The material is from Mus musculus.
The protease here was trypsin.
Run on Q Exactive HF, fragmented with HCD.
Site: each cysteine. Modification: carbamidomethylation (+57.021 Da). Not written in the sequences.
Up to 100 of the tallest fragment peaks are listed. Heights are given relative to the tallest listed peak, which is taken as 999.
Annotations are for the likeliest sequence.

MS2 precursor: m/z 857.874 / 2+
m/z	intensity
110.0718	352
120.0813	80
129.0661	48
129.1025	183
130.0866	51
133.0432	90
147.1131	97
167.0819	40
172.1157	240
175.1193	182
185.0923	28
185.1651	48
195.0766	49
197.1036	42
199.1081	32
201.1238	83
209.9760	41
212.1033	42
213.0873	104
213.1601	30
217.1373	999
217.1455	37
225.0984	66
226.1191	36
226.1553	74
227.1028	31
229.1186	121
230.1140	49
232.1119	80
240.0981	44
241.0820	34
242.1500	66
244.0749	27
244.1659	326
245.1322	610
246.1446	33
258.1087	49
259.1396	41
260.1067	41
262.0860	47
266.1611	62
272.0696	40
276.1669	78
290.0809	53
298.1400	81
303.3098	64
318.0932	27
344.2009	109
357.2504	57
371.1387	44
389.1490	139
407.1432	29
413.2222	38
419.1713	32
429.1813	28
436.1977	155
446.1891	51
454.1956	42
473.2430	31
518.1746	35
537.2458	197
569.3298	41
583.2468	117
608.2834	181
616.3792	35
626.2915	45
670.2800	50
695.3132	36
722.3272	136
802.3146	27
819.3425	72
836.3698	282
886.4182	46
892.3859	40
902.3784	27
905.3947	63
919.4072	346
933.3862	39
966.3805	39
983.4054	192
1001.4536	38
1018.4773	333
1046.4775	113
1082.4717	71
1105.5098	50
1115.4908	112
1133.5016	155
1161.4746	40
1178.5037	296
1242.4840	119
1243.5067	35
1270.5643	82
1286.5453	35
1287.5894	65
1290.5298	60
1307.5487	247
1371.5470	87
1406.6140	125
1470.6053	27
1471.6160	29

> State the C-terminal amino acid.
Residue: arginine (R).

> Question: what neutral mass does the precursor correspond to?
By the relation M = (m/z − 1.00728) × 2, M is 1713.733 Da.

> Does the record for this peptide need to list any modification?
Yes. Reportable: oxidation on M7.

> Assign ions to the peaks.
217.1373  a2
245.1322  b2
919.4072  y8-CH4SO
1018.4773  y9-CH4SO
1178.5037  b10
836.3698  y7
1307.5487  y11-CH4SO
537.2458  y4
983.4054  y8
175.1193  y1
608.2834  y5
436.1977  y3
389.1490  int(VEC)
722.3272  y6
1406.6140  y12-CH4SO
344.2009  b3
133.0432  immonium C(cam)
1371.5470  y11
276.1669  y2
819.3425  y7-NH3
1082.4717  y9
371.1387  int(VEC-H2O)
259.1396  y2-NH3
1161.4746  b10-NH3
966.3805  y8-NH3
419.1713  y3-NH3
473.2430  b4
1471.6160  y12 iso1
407.1432  int(CVM(ox))
1470.6053  y12

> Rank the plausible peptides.
MIVECVM(ox)NNATCTR 0.99

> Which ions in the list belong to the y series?
y1, y2, y3, y4, y5, y6, y7, y8, y9, y11 and y12.

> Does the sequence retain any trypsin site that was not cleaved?
No missed cleavages.

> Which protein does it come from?
Fatty acid-binding protein 5 (Fabp5, Q05816), residues 116 to 129.

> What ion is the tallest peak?
Assignment for m/z 217.1373: a2, i.e. the first 2 residues (MI), charge 1+, minus CO.